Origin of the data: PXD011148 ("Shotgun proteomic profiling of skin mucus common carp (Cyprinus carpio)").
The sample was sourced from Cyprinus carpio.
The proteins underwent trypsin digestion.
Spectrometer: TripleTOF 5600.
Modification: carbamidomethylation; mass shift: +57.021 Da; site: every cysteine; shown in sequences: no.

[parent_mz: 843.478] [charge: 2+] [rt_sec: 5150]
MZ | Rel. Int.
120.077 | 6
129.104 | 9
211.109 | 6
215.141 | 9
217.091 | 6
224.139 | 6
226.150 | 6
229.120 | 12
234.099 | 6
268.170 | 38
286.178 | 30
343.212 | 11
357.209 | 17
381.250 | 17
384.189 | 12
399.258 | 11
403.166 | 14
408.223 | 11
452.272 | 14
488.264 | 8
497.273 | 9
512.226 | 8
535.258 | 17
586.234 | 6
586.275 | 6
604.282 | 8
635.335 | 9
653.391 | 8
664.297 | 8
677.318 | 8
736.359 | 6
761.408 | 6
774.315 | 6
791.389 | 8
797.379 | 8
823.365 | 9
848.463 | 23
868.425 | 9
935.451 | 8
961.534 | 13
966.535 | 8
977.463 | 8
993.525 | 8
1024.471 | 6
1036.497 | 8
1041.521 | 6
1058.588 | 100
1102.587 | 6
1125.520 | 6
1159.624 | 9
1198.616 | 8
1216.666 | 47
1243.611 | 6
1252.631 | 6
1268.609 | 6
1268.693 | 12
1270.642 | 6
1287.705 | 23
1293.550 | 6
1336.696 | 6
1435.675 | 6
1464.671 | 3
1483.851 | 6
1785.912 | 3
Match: AITIAGTPLSIIECVK (0.99)
PTMs: only the fixed ones
Theoretical neutral mass: 1684.9433 Da
Share of listed intensity explained: 50%
Fragment assignments: {"y9": 1058.588, "y11": 1216.666, "b3-H2O": 268.170, "b3": 286.178, "y12": 1287.705, "y7": 848.463, "b4-H2O": 381.250, "y4": 535.258, "IEC internal": 403.166, "y8": 961.534, "b4": 399.258, "y12-H2O(2+)": 635.335, "IT internal": 215.141, "y10": 1159.624, "PLSIIE internal": 653.391, "y6": 761.408}